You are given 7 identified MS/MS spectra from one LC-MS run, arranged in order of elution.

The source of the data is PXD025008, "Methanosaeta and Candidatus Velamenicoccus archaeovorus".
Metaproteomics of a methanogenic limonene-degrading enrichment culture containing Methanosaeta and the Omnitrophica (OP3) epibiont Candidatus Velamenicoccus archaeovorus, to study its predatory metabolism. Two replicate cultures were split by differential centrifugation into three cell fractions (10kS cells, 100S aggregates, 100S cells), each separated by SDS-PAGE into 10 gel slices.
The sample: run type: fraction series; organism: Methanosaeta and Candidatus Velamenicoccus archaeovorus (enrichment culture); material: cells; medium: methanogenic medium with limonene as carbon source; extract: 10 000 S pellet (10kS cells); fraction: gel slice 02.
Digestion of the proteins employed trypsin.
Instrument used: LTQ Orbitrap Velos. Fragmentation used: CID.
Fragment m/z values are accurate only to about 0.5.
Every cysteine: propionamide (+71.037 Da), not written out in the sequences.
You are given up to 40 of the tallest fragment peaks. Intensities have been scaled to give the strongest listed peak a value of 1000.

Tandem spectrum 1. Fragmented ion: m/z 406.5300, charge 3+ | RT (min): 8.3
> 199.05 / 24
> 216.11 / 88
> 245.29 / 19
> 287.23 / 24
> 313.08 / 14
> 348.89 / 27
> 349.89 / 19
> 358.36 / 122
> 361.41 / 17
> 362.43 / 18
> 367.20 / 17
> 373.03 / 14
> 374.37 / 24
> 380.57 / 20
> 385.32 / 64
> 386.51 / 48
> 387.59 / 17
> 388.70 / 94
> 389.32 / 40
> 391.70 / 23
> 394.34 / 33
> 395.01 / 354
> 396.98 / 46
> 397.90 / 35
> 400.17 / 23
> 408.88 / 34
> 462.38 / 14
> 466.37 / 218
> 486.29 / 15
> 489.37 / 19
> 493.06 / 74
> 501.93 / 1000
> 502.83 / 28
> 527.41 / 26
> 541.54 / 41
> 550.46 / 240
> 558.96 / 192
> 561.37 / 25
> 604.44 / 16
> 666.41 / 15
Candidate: TNADTPEDARK
Posterior probability: 0.99
Modifications: none
Molecular formula: C48H80N16O21
Matched intensity: 54%
Bond coverage: 6 of 10
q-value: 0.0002
Marked peaks: b2-17 = 199.05, b2 = 216.11, b3 = 287.23, y6^2+ = 358.36, y3 = 374.37, y7^2+ = 408.88, y8^2+ = 466.37, y9^2+ = 501.93, y10^2+ = 558.96

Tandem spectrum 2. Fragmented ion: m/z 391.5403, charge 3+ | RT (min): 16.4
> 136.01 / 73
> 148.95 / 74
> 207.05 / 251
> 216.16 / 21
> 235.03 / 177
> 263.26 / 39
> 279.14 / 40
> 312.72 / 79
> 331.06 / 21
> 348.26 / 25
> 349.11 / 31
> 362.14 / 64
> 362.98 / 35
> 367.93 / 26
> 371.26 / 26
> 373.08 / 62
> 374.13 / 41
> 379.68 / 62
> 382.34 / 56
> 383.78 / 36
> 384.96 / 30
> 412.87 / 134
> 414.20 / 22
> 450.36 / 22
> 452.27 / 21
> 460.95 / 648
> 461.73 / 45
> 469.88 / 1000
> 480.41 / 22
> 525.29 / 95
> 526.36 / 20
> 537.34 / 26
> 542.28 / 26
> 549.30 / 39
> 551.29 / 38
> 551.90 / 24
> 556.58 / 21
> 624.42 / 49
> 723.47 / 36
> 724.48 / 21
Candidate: AYNTVVPHSGK
Posterior probability: 0.99
Modifications: none
Molecular formula: C52H81N15O16
Matched intensity: 77%
Bond coverage: 6 of 10
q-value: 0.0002
Marked peaks: imm(Y) = 136.01, a2 = 207.05, b2 = 235.03, y5^2+ = 263.26, y6^2+ = 312.72, b3 = 349.11, y8^2+ = 412.87, b4 = 450.36, y9-18^2+ = 460.95, y9^2+ = 469.88, y5 = 525.29, y5 M+1 = 526.36, b5 = 549.30, y10^2+ = 551.29, y6 = 624.42, y7 = 723.47, y7 M+1 = 724.48

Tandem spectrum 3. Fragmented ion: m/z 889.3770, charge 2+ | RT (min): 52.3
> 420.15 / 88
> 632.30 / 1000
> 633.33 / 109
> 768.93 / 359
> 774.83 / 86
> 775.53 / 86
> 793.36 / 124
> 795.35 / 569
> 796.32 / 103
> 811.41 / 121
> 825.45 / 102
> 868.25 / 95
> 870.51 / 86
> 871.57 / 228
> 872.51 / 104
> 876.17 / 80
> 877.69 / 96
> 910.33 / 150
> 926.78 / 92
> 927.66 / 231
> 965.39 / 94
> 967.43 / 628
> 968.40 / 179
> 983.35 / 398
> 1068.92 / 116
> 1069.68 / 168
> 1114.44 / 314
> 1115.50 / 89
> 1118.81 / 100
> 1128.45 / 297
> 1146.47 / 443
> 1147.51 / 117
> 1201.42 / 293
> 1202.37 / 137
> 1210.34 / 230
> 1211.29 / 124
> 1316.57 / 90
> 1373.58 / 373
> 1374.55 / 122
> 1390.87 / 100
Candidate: AGLYGDSFGDYPDNMR
Posterior probability: 0.99
Modifications: none
Molecular formula: C77H108N20O27S
Matched intensity: 77%
Bond coverage: 11 of 15
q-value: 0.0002
Marked peaks: y3 = 420.15, y5 = 632.30, y5 M+1 = 633.33, y13^2+ = 768.93, b8-18 = 793.36, y6 = 795.35, y6 M+1 = 796.32, b8 = 811.41, y14^2+ = 825.45, b9 = 868.25, y7 = 910.33, b10-18 = 965.39, y8 = 967.43, y8 M+1 = 968.40, b10 = 983.35, y9 = 1114.44, y9 M+1 = 1115.50, b11-18 = 1128.45, b11 = 1146.47, b11 M+1 = 1147.51, y10 = 1201.42, y10 M+1 = 1202.37, y11 = 1316.57, y12 = 1373.58, y12 M+1 = 1374.55

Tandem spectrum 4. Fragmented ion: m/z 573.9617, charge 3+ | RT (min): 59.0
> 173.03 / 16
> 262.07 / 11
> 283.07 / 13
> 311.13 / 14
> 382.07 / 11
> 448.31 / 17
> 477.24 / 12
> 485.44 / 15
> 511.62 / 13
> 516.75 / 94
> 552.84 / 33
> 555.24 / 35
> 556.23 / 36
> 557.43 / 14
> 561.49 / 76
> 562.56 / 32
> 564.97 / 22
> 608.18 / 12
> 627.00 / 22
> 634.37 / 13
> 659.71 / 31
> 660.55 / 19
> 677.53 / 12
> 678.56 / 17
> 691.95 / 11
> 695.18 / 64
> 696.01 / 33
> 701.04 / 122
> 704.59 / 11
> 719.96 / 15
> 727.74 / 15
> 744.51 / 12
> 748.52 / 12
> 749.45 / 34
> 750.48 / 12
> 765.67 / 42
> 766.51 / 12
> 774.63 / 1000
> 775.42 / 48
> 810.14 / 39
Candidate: TAFGQHDTLDNLLFK
Posterior probability: 0.90
Modifications: none
Molecular formula: C78H118N20O24
Matched intensity: 63%
Bond coverage: 4 of 14
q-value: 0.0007
Marked peaks: y13^3+ = 516.75, y12^2+ = 701.04, y6 = 749.45, y6 M+1 = 750.48, y13^2+ = 774.63, y14^2+ = 810.14

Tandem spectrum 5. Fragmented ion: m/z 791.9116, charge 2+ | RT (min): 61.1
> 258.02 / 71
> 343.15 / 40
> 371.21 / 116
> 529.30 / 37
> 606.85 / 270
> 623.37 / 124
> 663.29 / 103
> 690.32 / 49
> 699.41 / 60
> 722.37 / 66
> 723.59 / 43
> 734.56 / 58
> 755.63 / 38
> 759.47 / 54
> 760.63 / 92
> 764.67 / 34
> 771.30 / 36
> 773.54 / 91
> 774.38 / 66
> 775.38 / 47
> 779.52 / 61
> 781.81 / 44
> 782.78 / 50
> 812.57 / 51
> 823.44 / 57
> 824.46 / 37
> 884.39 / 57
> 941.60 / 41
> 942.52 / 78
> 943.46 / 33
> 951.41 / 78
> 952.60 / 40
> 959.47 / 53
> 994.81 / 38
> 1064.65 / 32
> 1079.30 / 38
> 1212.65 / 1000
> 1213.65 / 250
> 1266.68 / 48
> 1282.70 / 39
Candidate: DAAIPDGMIAVDIGPK
Posterior probability: 0.99
Modifications: none
Molecular formula: C69H115N17O23S
Matched intensity: 64%
Bond coverage: 7 of 15
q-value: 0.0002
Marked peaks: b3 = 258.02, a4 = 343.15, b4 = 371.21, y5 = 529.30, y12^2+ = 606.85, b7-17 = 623.37, y13^2+ = 663.29, y7 = 699.41, y15^2+ = 734.56, b8 = 771.30, y8 = 812.57, b9 = 884.39, y12 = 1212.65, y12 M+1 = 1213.65, b13 = 1282.70

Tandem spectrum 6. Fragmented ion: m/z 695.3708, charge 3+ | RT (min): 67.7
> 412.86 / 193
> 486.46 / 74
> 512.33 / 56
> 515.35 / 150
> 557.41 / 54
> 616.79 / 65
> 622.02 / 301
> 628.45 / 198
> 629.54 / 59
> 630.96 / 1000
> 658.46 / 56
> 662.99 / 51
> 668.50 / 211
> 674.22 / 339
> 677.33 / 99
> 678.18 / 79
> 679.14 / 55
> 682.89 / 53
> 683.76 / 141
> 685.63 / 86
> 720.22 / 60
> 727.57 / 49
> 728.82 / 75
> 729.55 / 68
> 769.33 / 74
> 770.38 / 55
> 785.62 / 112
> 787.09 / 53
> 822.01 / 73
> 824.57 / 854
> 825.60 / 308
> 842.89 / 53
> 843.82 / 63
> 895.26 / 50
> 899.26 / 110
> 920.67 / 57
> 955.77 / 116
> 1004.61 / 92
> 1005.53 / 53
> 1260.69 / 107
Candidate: LRIEWADDNM(+15.99)PVLNLIR
Posterior probability: 0.99
Modifications: oxidation on M10
Molecular formula: C92H150N26O27S
Matched intensity: 69%
Bond coverage: 8 of 16
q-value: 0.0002
Marked peaks: y7^2+ = 412.86, y8^2+ = 486.46, b4 = 512.33, y4 = 515.35, b9^2+ = 557.41, b10-18^2+ = 622.02, y5 = 628.45, y5 M+1 = 629.54, b10^2+ = 630.96, y11^2+ = 658.46, y6 = 727.57, b12^2+ = 728.82, b6 = 769.33, b13^2+ = 785.62, y13^2+ = 787.09, y7 = 824.57, y7 M+1 = 825.60, b15^2+ or y15-18^2+ = 899.26, b16^2+ = 955.77, b10 = 1260.69

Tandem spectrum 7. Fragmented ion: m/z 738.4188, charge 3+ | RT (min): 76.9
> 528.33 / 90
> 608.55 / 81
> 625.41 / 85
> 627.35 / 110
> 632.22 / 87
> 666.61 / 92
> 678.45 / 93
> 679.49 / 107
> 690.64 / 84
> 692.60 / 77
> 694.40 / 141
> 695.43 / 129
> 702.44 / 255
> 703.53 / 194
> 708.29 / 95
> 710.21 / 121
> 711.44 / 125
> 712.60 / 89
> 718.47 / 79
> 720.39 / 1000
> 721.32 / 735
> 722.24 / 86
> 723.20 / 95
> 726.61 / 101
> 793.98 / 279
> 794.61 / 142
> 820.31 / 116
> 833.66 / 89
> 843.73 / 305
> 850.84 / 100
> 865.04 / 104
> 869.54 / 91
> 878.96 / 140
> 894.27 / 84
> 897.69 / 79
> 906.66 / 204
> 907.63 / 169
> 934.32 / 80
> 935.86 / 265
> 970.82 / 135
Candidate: DDILAVPLISDDIIGYIIVR
Posterior probability: 0.90
Modifications: none
Molecular formula: C102H169N23O31
Matched intensity: 41%
Bond coverage: 7 of 19
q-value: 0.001
Marked peaks: b5 = 528.33, b6 = 627.35, y6-18 = 702.44, y6 = 720.39, y14^2+ = 793.98, y7 = 833.66, y15^2+ = 843.73, y16^2+ = 878.96, y17^2+ = 935.86, b18^2+ = 970.82